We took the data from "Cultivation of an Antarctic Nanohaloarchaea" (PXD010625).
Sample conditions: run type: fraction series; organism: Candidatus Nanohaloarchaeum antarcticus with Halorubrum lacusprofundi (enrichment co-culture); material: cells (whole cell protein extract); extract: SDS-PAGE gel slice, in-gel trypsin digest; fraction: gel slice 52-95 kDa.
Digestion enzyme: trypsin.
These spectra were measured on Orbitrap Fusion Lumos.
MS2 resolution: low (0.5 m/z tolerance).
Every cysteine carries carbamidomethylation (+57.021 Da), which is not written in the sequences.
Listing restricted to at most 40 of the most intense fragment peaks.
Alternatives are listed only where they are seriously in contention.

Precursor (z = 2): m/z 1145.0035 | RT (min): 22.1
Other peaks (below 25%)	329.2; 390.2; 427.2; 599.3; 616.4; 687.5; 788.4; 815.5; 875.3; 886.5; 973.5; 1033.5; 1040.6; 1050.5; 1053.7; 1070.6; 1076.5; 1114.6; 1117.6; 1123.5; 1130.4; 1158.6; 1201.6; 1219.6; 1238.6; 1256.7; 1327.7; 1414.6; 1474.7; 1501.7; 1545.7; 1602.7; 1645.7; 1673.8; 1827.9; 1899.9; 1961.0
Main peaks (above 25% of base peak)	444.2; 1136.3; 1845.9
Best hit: RGDDGSAESSADAPSAAGAPESAGR
Conf.: 99%
Could also be: n/a
Modifications: none
Chemical formula: C88H141N31O41
Measured neutral mass: 2287.992 Da
Order not shown by the fragments: R1-D3, G5-E8, D12-A13, P20-E21, S22-R25
Fragment annotation: 390.2 y_4 | 616.4 y_6 | 687.5 y_7 | 815.5 y_9 | 886.5 y_10 | 973.5 y_11 | 1070.6 y_12 | 1256.7 y_14 | 1327.7 y_15 | 1414.6 y_16 | 1501.7 y_17 | 1845.9 y_21 | 1961.0 y_22 | 329.2 b_3 | 444.2 b_4 | 788.4 b_8 | 875.3 b_9 | 1033.5 b_11 | 1219.6 b_13 | 1474.7 b_16 | 1545.7 b_17 | 1602.7 b_18 | 1673.8 b_19 | 1899.9 b_21 | 599.3 y_6-NH3 | 1053.7 y_12-NH3 | 1123.5 y_13-H2O | 1238.6 y_14-H2O | 1827.9 y_21-H2O | 427.2 b_4-NH3 | 1130.4 b_12-H2O | 1201.6 b_13-H2O | 1645.7 a_19 | 1136.3 parent-H2O^2+